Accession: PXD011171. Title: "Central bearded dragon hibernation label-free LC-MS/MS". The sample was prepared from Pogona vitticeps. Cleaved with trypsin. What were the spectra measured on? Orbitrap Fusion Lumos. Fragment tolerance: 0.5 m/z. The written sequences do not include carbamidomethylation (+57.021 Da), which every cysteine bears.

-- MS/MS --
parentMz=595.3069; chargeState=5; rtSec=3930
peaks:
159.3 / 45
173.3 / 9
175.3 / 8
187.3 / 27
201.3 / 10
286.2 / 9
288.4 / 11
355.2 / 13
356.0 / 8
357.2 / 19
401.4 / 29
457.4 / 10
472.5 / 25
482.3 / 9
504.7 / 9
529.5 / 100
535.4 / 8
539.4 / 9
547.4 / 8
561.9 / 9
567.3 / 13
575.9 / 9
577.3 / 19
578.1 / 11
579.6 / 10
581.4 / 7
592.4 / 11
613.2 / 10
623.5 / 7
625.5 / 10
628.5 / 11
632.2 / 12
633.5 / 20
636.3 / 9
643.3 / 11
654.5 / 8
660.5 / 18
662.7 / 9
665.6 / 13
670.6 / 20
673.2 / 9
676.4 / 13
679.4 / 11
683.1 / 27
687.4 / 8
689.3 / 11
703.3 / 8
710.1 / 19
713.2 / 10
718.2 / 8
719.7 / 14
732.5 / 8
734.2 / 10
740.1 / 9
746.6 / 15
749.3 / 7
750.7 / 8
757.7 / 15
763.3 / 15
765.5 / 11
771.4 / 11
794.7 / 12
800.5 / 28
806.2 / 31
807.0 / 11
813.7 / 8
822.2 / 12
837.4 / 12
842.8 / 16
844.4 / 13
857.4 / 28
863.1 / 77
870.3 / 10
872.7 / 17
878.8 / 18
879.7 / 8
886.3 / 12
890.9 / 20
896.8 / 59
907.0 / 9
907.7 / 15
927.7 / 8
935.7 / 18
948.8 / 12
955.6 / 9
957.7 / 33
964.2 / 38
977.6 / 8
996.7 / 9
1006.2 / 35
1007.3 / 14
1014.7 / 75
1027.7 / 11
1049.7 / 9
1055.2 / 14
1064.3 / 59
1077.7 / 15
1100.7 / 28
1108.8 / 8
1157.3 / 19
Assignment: SVVTGIEMFHKQLERAEAGDNMGALIR, probability 0.99
Modifications: none
Chemical formula: C127H210N38O40S2
Precursor mass error: -0.9 ppm
Taxon: Pogona vitticeps
Neutral mass: 2971.498 Da
Marked peaks:
y1: 175.3
y2: 288.4
y3: 401.4
y4: 472.5
y5: 529.5
y6: 660.5
y13++: 687.4
y16++: 872.7
y21+++: 806.2
y23+++: 863.1
y24+++: 896.8
b3: 286.2
b15++: 878.8
b21++: 1157.3
a2: 159.3
b6-H2O or y15+++: 539.4